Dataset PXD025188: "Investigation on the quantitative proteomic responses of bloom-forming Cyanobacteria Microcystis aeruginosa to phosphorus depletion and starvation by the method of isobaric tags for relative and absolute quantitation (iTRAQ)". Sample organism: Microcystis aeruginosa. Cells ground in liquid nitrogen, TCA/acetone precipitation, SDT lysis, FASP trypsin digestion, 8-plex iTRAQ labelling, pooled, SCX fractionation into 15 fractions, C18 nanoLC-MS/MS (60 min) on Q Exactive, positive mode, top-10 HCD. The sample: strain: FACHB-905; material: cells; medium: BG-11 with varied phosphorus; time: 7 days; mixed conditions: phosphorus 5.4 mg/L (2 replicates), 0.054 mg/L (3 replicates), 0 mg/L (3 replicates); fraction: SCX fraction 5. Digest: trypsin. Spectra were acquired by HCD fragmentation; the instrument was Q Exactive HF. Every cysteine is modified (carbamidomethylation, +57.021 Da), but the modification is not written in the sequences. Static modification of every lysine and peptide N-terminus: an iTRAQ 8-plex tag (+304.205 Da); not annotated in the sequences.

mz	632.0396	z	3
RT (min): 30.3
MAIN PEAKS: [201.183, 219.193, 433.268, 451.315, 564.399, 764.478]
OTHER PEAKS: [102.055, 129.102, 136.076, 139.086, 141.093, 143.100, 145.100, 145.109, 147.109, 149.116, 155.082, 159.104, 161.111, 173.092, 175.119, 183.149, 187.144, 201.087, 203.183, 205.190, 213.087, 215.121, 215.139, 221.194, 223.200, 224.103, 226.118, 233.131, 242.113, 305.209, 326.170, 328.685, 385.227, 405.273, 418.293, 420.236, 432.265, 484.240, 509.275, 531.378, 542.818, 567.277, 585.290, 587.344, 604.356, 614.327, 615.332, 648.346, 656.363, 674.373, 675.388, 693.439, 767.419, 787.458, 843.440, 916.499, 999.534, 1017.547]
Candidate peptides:
* QPGSLETIAELK (confident)
Modified residues: only the fixed ones | Monoisotopic mass: 1893.1033 Da | Mass error: -3.3 ppm | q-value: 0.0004 | Protein match: Aconitate hydratase B (MAE_61240, B0JK92) | Residues: 207-218 | Taxon: Microcystis aeruginosa | Measured neutral mass: 1893.097 Da
Peaks accounted for: b1 at 433.268; y1 at 451.315; y2 at 564.399; y4 at 764.478; b7-H2O at 999.534; whole tag at 305.209; b4 at 674.373; y3 at 693.439; b7 at 1017.547; b6 at 916.499; internal PGSLE at 484.240; internal AE at 201.087; b4-H2O at 656.363; b5 at 787.458; internal TI-CO at 187.144; imm(E) at 102.055; a1 at 405.273; internal PGS at 242.113; internal TI at 215.139; internal PGS-H2O at 224.103; internal AE-CO at 173.092; b3 at 587.344; internal PG at 155.082